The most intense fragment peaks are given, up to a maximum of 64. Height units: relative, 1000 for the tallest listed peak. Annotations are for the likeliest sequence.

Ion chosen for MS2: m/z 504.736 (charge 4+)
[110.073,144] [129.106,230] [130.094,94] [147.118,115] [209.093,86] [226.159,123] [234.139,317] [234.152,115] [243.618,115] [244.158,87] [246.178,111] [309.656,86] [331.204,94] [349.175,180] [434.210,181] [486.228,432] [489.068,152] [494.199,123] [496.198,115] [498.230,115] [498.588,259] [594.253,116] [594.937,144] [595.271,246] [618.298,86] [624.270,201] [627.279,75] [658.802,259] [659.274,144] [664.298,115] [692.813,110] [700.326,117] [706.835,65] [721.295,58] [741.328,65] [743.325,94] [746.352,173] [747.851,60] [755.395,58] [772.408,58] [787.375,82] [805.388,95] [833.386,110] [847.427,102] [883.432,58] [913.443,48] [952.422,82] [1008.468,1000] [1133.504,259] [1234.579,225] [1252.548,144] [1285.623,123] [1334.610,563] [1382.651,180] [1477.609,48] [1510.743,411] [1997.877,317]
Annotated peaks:
mz,ion
110.073,immonium H
243.618,y4++
309.656,b5++
349.175,y3+
434.210,b3+
486.228,y4+
594.937,b16+++
595.271,b16+++ 13C
618.298,b5+
624.270,b11++
627.279,y11-NH3++
658.802,b12-H2O++
659.274,b12-NH3++
664.298,y12++
743.325,y14++
746.352,b7+
805.388,a8+
833.386,b8+
883.432,y8+
952.422,b9-H2O+
1008.468,parent++
1133.504,b10+
1252.548,y11-H2O+
1334.610,b12+
Possible sequences:
  NRYPSAGSHYNSPVHDSK | almost certain
Modified residues: none; Chemical formula: C86H126N28O29; Calculated mass: 2014.9246 Da; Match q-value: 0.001; Protein match: C2 domain protein (T265_00960, A0A075A017); Location: 13-30; Measured neutral mass: 2014.915 Da

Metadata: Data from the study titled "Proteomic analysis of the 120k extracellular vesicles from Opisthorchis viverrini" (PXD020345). The sample was taken from Opisthorchis viverrini. Sample details: material: 120k extracellular vesicles from adult worm excretory/secretory products; medium: RPMI 1640 with 1% glucose; extract: surface peptides (trypsin shaving). Protease for the digest: trypsin. These spectra were measured on TripleTOF 6600.